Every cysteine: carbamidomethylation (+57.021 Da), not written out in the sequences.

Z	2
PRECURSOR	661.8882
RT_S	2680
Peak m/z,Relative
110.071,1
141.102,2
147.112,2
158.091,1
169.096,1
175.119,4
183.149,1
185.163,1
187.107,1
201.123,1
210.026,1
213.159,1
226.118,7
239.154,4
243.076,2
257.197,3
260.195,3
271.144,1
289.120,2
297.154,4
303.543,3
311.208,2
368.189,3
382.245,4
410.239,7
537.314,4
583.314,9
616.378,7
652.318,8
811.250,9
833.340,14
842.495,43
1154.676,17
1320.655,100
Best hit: APGALAPASDLVLK (prob. 99%)
Precursor error: +1.0 ppm
Intensity explained: 33%
Bond coverage: 7 of 13
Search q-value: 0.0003
Protein's organism: Chlamydomonas reinhardtii
Neutral mass: 1321.762 Da
Stretches of unproven order: A1-P2, P7-V12
Ions assigned: a2 (141.102); y1 (147.112); b2 (169.096); b3 (226.118); y2 (260.195); b4 (297.154); a5 (382.245); b5 (410.239); y8 (842.495); y12 (1154.676)

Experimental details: The sample under study is from Chlamydomonas reinhardtii. Recorded for this sample: material: cells, membrane-enriched pellet; treatment: control (UV-B blocked); time: 16 h; medium: High Salt Medium. The protease used was trypsin. Instrument of acquisition: Q Exactive HF.